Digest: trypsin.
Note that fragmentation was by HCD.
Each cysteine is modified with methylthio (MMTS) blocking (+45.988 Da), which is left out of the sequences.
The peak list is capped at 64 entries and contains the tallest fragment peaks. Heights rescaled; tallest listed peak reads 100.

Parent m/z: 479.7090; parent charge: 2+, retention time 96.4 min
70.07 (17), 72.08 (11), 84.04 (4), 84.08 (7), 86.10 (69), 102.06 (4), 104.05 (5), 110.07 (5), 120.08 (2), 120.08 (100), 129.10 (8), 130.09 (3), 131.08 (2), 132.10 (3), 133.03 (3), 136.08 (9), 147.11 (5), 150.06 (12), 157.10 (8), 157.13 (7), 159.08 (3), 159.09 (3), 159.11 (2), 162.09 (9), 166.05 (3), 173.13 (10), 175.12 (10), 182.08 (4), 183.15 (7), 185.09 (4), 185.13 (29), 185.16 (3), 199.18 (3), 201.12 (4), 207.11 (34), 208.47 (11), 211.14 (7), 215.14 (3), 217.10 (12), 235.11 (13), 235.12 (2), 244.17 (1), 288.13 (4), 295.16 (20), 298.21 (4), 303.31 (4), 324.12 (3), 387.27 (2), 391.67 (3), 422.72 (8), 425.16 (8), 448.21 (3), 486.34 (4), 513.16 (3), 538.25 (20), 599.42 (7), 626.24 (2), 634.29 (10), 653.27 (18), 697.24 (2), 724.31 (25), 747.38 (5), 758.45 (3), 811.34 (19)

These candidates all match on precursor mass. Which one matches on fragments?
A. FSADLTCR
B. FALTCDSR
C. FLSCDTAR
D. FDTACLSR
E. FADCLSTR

Answer: A
b and y ions with a match: 8 for A, 2 for B, 2 for C, 2 for D and 2 for E.

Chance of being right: 99%
Fragment matches:
imm(L/I) 86.10
imm(F) 120.08
SA-28 internal 131.08
SA internal 159.08
y1 175.12
a2 207.11
LT internal 215.14
b2-18 217.10
b2 235.11
b3-18 288.13
y2 324.12
y3 425.16
y4 538.25
y5 653.27
y6 724.31
y7 811.34